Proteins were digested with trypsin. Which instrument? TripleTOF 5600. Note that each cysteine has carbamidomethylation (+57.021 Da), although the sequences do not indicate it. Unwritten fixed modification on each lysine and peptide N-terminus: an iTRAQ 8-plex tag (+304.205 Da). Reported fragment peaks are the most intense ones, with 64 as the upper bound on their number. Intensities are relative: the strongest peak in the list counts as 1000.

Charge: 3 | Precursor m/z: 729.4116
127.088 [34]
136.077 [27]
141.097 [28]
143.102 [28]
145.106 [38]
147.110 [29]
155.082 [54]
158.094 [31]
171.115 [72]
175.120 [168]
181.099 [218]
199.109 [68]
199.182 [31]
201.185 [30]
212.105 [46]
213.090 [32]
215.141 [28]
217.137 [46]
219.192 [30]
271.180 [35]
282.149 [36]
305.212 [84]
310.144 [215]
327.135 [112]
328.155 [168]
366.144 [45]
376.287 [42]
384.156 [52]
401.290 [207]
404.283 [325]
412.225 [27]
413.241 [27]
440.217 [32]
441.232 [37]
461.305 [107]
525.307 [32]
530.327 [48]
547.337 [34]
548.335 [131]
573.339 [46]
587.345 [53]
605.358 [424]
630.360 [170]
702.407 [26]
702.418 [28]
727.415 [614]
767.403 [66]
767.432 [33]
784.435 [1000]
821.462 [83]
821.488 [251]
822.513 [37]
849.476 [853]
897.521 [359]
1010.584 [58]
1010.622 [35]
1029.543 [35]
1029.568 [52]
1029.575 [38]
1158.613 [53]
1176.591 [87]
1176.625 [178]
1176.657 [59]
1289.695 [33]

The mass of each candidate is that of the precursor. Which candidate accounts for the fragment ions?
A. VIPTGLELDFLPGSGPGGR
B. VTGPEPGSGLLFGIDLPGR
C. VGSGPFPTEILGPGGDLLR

It's C: VGSGPFPTEILGPGGDLLR.

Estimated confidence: secure
Fragment matches: 127.088 -> GP-CO internal, 155.082 -> GP internal, 158.094 -> y1-NH3, 171.115 -> LG internal, 175.120 -> y1, 181.099 -> PT-H2O internal, 199.109 -> PT internal, 212.105 -> GPG internal, 271.180 -> y2-NH3, 305.212 -> whole tag, 376.287 -> a1, 401.290 -> y3, 404.283 -> b1, 413.241 -> EILG internal, 440.217 -> PGGDL internal, 461.305 -> b2, 530.327 -> b3-H2O, 548.335 -> b3, 573.339 -> y5, 587.345 -> b4-H2O, 605.358 -> b4, 630.360 -> y6, 702.407 -> b5, 727.415 -> y7, 767.403 -> y8-NH3, 784.435 -> y8, 821.488 -> a6, 849.476 -> b6, 897.521 -> y9, 1029.568 -> b8-H2O, 1158.613 -> b9-H2O, 1176.625 -> b9, 1289.695 -> b10